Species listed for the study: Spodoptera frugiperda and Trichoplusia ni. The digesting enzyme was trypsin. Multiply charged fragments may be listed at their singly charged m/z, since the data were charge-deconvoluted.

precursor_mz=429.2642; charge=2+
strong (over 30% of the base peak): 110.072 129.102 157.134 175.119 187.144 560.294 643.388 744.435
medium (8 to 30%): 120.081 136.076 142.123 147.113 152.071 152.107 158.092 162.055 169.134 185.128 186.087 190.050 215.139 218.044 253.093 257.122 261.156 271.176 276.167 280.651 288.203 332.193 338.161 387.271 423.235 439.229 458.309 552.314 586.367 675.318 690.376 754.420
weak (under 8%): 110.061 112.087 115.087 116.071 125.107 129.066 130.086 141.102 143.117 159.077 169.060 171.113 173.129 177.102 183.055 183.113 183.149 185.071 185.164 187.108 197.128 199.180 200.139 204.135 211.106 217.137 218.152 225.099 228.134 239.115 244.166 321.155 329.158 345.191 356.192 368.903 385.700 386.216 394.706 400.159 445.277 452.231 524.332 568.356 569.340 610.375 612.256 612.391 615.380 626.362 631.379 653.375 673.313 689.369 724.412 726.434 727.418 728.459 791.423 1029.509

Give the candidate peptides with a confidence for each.
LTGQAVIR
Est. probability: 0.99

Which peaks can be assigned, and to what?
112.087 imm. R-NH3; 158.092 y1-NH3; 175.119 y1; 187.144 a2; 197.128 b2-H2O; 215.139 b2; 244.166 a3; 257.122 int. GQA; 271.176 y2-NH3; 288.203 y2; 356.192 int. GQAV; 387.271 y3; 458.309 y4; 552.314 b6-H2O; 569.340 y5-NH3; 586.367 y5; 626.362 y6-NH3; 643.388 y6; 744.435 y7

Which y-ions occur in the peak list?
y1, y2, y3, y4, y5, y6 and y7.

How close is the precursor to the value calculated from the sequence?
The deviation from the calculated m/z of 429.2638 is +0.9 ppm.

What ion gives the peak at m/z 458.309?
The signal at m/z 458.309 corresponds to y4, namely the last 4 residues (AVIR), charge 1+.